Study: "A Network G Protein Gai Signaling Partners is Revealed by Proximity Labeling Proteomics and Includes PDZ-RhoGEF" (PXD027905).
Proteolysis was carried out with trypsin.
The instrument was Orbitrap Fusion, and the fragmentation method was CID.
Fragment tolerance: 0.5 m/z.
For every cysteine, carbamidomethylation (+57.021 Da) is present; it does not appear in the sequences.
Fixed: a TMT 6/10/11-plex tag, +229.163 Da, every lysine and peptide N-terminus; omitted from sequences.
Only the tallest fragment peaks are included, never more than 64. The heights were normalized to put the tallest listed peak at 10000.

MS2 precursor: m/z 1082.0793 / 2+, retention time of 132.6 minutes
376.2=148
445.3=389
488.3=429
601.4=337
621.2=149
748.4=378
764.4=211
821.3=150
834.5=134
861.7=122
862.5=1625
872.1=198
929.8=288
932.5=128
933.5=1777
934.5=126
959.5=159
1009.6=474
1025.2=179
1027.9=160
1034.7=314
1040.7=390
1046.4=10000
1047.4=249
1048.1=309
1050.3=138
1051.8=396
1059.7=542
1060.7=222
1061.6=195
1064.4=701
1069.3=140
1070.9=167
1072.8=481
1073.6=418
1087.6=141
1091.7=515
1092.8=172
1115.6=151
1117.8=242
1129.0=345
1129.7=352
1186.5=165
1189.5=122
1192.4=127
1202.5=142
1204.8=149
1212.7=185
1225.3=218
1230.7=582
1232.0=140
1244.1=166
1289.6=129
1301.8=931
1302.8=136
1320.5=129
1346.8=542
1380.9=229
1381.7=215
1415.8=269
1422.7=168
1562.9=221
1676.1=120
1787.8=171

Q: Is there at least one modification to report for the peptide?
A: No, nothing to report.

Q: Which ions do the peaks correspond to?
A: y6 933.5 | b5 862.5 | y10 1301.8 | b9 1230.7 | y8 1091.7 | b7 1072.8 | b2 488.3 | b4 748.4 | b8 1129.7 | b3 601.4 | y7 1034.7 | y11 1415.8 | y12 1562.9 | b9-H2O 1212.7 | y8 isotope 1092.8 | y10 isotope 1302.8 | y6 isotope 934.5

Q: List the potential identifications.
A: EEIFNPLGTPSQNMK
Estimated confidence: 99%